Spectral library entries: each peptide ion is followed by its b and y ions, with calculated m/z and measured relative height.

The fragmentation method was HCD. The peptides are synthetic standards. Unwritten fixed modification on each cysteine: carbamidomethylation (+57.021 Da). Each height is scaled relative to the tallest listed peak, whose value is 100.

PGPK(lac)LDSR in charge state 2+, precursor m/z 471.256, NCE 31
155.08; I=23 <b2>,
175.12; I=73 <y1>,
262.15; I=100 <y2>,
340.68; I=2 <b6^2>,
345.69; I=2 <y5^2>,
377.18; I=9 <y3>,
394.22; I=41 <y6^2>,
422.73; I=16 <y7^2>,
452.25; I=10 <b4>,
490.26; I=13 <y4>,
565.33; I=4 <b5>,
680.36; I=35 <b6>,
690.38; I=6 <y5>,
787.43; I=19 <y6>,
844.45; I=41 <y7>

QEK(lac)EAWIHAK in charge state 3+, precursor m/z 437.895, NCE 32
147.11; I=67 <y1>,
178.11; I=15 <y3^2>,
218.15; I=57 <y2>,
229.62; I=1 <b3^2>,
234.65; I=23 <y4^2>,
294.14; I=6 <b4^2>,
327.69; I=13 <y5^2>,
355.21; I=100 <y3>,
363.21; I=18 <y6^2>,
422.70; I=1 <b6^2>,
427.73; I=6 <y7^2>,
458.22; I=13 <b3>,
468.29; I=94 <y4>,
527.79; I=11 <y8^2>,
587.27; I=14 <b4>,
654.37; I=62 <y5>,
658.30; I=16 <b5>,
725.41; I=21 <y6>,
844.38; I=2 <b6>,
854.45; I=9 <y7>

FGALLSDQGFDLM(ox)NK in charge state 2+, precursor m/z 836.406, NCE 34
147.11; I=11 <y1>,
205.10; I=47 <b2>,
261.16; I=13 <y2>,
276.13; I=100 <b3>,
389.22; I=25 <b4>,
408.19; I=16 <y3>,
502.30; I=5 <b5>,
521.28; I=20 <y4>,
636.30; I=11 <y5>,
783.37; I=5 <y6>,
840.39; I=22 <y7>,
968.45; I=11 <y8>,
1083.48; I=11 <y9>,
1170.51; I=44 <y10>,
1283.59; I=22 <y11>